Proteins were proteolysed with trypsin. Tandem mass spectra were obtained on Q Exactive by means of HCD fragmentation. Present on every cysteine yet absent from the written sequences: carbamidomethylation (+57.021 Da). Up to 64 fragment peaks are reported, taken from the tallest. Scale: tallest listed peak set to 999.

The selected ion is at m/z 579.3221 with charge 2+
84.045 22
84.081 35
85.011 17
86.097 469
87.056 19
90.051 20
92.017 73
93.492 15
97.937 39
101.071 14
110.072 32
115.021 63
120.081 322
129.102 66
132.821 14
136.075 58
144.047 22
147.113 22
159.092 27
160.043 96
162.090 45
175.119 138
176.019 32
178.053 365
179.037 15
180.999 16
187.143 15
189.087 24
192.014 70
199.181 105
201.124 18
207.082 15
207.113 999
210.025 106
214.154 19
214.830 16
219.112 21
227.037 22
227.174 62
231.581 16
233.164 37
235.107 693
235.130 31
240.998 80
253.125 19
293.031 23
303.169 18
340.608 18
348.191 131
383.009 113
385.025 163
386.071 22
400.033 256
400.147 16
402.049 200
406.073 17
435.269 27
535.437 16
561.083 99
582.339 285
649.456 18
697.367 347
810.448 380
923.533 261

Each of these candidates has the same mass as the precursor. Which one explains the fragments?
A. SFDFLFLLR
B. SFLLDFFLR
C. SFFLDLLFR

SFLLDFFLR, choice B.

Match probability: 0.99
Ion assignments: y1 = 175.119, y3 = 435.269, y4 = 582.339, y5 = 697.367, y6 = 810.448, y7 = 923.533, b2 = 235.107, b3 = 348.191, a2 = 207.113, int LL-CO = 199.181, int LL = 227.174, immonium L/I = 86.097, immonium F = 120.081